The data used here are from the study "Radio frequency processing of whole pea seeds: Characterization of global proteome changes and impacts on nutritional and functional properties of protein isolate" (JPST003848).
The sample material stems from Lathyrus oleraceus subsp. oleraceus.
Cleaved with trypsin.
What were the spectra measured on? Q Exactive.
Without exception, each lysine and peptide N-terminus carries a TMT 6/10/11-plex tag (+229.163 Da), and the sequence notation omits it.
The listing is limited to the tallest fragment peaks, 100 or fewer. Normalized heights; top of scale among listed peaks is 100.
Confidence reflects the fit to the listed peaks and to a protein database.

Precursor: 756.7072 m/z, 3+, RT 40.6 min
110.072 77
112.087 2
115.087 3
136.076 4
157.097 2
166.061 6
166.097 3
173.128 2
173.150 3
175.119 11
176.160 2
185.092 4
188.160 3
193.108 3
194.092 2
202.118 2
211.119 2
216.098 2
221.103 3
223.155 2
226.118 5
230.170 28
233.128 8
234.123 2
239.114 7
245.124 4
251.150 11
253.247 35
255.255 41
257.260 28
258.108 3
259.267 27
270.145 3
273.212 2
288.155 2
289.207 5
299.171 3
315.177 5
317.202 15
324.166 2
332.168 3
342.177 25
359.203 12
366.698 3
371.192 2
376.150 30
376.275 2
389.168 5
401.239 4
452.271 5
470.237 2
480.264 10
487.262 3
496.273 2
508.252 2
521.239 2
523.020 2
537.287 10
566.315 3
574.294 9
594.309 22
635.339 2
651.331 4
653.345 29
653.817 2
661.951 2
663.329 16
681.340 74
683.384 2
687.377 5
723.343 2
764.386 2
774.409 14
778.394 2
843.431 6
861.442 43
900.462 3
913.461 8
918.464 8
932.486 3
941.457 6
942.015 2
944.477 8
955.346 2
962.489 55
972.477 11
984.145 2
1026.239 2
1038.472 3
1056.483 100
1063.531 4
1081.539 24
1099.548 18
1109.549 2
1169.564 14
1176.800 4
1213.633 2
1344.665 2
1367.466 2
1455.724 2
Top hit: SYGGSPYDIHTSSLSQPSR [99%]
Formula: C95[13C]4H151N26[15N]O34 | Calculated monoisotopic mass: 2267.1021 Da | Mass error: -1.0 ppm | Matched intensity: 73% | Species: Pisum sativum | Measured neutral mass: 2267.100 Da | Termini: one end was not made by the enzyme | Stretches of unproven order: P17-S18
Identified fragments:
m/z 110.072: immonium H
m/z 112.087: immonium R-NH3
m/z 136.076: immonium Y
m/z 157.097: internal SP-CO
m/z 175.119: y1+
m/z 185.092: internal SP
m/z 211.119: internal HT-CO
m/z 216.098: internal SQ
m/z 221.103: internal HT-H2O
m/z 223.155: internal IH-CO
m/z 226.118: internal QP
m/z 230.170: cleaved tag
m/z 239.114: internal HT
m/z 245.124: y2-NH3+
m/z 251.150: internal IH
m/z 270.145: internal SSL-H2O
m/z 288.155: internal SSL
m/z 289.207: a1+
m/z 317.202: b1+
m/z 342.177: y3-NH3+
m/z 359.203: y3+
m/z 376.150: internal PYD
m/z 452.271: a2+
m/z 470.237: y4-NH3+
m/z 480.264: b2+
m/z 487.262: y4+
m/z 537.287: b3+
m/z 566.315: a4+
m/z 574.294: y5+
m/z 594.309: b4+
m/z 653.345: a5+
m/z 653.817: b10++
m/z 663.329: b5-H2O+
m/z 681.340: b5+
m/z 687.377: y6+
m/z 774.409: y7+
m/z 778.394: b6+
m/z 843.431: y8-H2O+
m/z 861.442: y8+
m/z 913.461: a7+
m/z 941.457: b7+
m/z 944.477: y9-H2O+
m/z 962.489: y9+
m/z 1038.472: b8-H2O+
m/z 1056.483: b8+
m/z 1081.539: y10-H2O+
m/z 1099.548: y10+
m/z 1169.564: b9+